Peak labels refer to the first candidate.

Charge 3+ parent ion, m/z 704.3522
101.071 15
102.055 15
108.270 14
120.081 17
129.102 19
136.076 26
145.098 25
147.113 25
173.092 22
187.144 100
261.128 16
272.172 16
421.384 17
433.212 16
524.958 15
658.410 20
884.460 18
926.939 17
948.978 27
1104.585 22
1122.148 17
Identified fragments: 147.113 -> y(1) | 187.144 -> y(3) 2+ | 658.410 -> y(6) | 1104.585 -> y(11) | 173.092 -> b(2) | 433.212 -> b(4) | 129.102 -> y(1)-H2O | 145.098 -> a(2) | 261.128 -> int(LM(ox)) | 102.055 -> immonium E
Peptide: TALM(ox)LAC(cam)ETGSSNTVDALIK
Confidence in the match: 0.90
Alternative assignments: none
PTMs: oxidation on M4 and carbamidomethylation on C7
Formula: C87H151N23O33S2
Calculated mass: 2110.0286 Da
Precursor error: +2.9 ppm
Explained intensity: 58%
Precursor neutral mass: 2110.035 Da

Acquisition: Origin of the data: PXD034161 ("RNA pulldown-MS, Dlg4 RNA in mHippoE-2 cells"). The specimen is from Mus musculus. Sample details: strain: mHippoE-2; material: hippocampal cell line lysate; extract: RNA pulldown, streptavidin-agarose, biotin elution. The protein sample was treated with trypsin for digestion. MS instrument: Q Exactive HF.